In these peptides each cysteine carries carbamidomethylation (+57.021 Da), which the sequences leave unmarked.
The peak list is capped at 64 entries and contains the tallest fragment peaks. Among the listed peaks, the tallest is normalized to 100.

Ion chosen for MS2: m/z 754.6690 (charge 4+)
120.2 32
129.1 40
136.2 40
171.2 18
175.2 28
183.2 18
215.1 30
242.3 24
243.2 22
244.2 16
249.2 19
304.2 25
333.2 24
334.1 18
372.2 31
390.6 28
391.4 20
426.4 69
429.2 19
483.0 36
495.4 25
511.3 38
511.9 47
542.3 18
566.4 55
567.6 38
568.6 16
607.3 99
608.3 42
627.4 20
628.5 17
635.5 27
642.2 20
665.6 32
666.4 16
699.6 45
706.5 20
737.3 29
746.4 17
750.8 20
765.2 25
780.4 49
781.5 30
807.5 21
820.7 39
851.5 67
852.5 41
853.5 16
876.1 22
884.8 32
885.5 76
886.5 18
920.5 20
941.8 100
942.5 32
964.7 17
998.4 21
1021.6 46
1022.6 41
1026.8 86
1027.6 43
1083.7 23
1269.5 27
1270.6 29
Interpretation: no peptide assigned
Measured neutral mass: 3014.647 Da

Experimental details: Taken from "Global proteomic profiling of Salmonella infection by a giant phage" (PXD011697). The analysed material came from Salmonella phage SPN3US. Experimental condition: material: cells; medium: M9CA medium with glucose. Proteolysis was carried out with trypsin. Instrument used: Orbitrap Fusion Lumos. Expect fragment mass errors of up to 0.5 m/z.